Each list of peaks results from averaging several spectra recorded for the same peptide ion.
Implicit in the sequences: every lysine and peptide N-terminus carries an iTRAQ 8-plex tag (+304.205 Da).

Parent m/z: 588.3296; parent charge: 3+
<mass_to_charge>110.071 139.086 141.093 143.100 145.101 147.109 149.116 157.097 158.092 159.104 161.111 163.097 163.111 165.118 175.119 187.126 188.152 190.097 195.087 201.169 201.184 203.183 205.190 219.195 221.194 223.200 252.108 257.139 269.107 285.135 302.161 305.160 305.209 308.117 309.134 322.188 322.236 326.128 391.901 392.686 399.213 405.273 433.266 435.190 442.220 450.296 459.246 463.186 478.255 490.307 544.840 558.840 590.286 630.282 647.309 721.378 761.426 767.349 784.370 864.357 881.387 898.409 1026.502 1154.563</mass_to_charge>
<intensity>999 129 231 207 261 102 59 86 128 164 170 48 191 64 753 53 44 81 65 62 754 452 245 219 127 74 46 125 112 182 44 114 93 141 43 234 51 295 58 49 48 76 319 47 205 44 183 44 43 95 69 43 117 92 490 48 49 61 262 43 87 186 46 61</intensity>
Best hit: QKNHGMHFR [0.99]
PTMs: only the fixed ones
Chemical formula: C63[13C]14H123N25[15N]2O18S
Matched intensity: 54%
Bond coverage: 8 of 8
Species: Arabidopsis thaliana
Residues whose order the peaks leave open: none
Assigned peaks:
m/z 110.071: imm. H
m/z 158.092: y1-NH3
m/z 175.119: y1
m/z 195.087: HG internal
m/z 252.108: NH internal
m/z 257.139: HF-CO internal
m/z 269.107: MH internal
m/z 285.135: HF internal
m/z 305.160: y2-NH3
m/z 305.209: whole tag
m/z 309.134: NHG internal
m/z 322.188: y2
m/z 326.128: HGM internal
m/z 392.686: y6++
m/z 405.273: a1
m/z 433.266: b1
m/z 442.220: y3-NH3
m/z 459.246: y3
m/z 463.186: HGMH internal
m/z 490.307: b3++
m/z 558.840: b4++
m/z 590.286: y4
m/z 630.282: y5-NH3
m/z 647.309: y5
m/z 767.349: y6-NH3
m/z 784.370: y6
m/z 881.387: y7-NH3
m/z 898.409: y7

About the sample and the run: Sample organism: Arabidopsis thaliana. Method used for fragmentation: HCD.